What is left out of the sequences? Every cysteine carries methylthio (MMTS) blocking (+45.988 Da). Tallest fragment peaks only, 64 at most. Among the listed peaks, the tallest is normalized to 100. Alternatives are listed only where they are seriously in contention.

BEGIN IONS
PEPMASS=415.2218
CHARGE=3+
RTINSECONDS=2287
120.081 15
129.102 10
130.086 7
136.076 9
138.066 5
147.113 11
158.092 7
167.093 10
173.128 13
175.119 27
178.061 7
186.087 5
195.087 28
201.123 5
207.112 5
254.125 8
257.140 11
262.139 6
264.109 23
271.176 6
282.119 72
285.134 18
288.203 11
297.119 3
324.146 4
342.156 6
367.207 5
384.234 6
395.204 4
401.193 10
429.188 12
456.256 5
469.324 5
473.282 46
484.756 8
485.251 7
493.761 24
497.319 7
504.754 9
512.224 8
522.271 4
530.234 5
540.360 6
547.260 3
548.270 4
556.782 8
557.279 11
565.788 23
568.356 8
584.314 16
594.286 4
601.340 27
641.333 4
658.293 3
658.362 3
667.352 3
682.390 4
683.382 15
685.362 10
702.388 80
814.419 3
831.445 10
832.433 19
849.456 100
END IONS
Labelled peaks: y1 +R = 175.119; y2 +L = 288.203; y4 +GQ = 473.282; y5 +Q = 601.340; y6 +T = 702.388; y7 +F = 849.456; y8^2+ +H = 493.761; y9^2+ +G = 522.271; y10^2+ +S = 565.788; b2 +LS = 201.123; b4 +GH = 395.204; y1-17 = 158.092; y2-17 = 271.176; y4-17 = 456.256; y5-17 = 584.314; y6-17 = 685.362; y7-18 = 831.445; y7-17 = 832.433; y8-18^2+ = 484.756; y8-17^2+ = 485.251; y10-18^2+ = 556.782; y10-17^2+ = 557.279; a2 = 173.128; a4 = 367.207; internal GH-28 = 167.093; internal QG = 186.087; internal GH = 195.087; internal HF-28 = 257.140; internal SGH-18 = 264.109; internal SGH = 282.119; internal HF = 285.134; internal GHF = 342.156; internal SGHF = 429.188; immonium F = 120.081
Suggested sequence: LSGHFTQGQLR 99%
Modifications: none | Formula: C54H86N18O16 | Explained intensity: 78% | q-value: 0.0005 | From protein: Calponin-homology (CH) domain-containing protein (Mp_1g27470, A0AAF6AUV8) | Neutral mass: 1242.644 Da | Order not fixed by the main ion series: G8-Q9

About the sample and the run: Source species: Marchantia polymorpha. Digested with trypsin. The fragmentation method was HCD, and the measurements were made on Orbitrap Exploris 480.